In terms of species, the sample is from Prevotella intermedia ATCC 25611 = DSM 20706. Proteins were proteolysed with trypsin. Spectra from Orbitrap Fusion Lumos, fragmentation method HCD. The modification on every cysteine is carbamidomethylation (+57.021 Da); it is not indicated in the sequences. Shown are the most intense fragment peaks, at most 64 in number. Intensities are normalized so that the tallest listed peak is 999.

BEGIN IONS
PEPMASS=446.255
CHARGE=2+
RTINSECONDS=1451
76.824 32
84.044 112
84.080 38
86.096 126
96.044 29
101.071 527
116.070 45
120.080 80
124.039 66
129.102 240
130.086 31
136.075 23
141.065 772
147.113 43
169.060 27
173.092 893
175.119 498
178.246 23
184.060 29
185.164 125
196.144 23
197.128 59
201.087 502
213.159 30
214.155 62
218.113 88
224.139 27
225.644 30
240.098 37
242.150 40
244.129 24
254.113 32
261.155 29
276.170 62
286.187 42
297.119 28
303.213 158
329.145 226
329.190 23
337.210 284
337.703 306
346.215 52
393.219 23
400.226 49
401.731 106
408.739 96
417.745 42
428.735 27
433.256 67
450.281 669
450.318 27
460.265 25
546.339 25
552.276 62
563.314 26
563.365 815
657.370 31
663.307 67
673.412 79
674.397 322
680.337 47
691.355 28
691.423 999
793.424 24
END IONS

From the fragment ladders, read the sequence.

Precursor record: m/z 446.255 | charge 2+ | neutral mass 890.495 Da.

Starting from water plus a proton (19.018), the y series reads from the C-terminus:
y1 175.119: +156.101 = R
y2 303.213: +128.094 = K
y3 450.281: +147.068 = F
y4 563.365: +113.084 = L/I
y5 691.423: +128.058 = Q
Subtracting the last y ion from MH+: 200.08 = a gap, perhaps A + E

The b series is read from the N-terminus and starts from a proton (1.007):
b2 201.087: +200.080 = a gap, perhaps A + E
b3 329.145: +128.058 = Q

Partial sequence: (200.080 Da)QLFKR. Each L may be isoleucine.

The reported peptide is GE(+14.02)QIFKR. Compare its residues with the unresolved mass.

200.080 Da is GE(+14.02), whose residues add up to 200.080.
Total: 890.497 Da calculated, 890.495 Da from the precursor.

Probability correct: 90%
Peak identities: y1 +R 175.119 | y2 +K 303.213 | y3 +F 450.281 | y4 +I 563.365 | y5 +Q 691.423 | y5++ 346.215 | y6++ +E(+14.02) 417.745 | b2 +GE(+14.02) 201.087 | b3 +Q 329.145 | y2-NH3 286.187 | y3-NH3 433.256 | y4-NH3 546.339 | y5-NH3 674.397 | y5-NH3++ 337.703 | y6-H2O++ 408.739 | a2 173.092 | QI-CO internal 214.155 | QI internal 242.150 | FK internal 276.170 | immonium Q-NH3 84.044 | immonium K-NH3 84.080 | immonium L/I 86.096 | immonium Q 101.071 | immonium F 120.080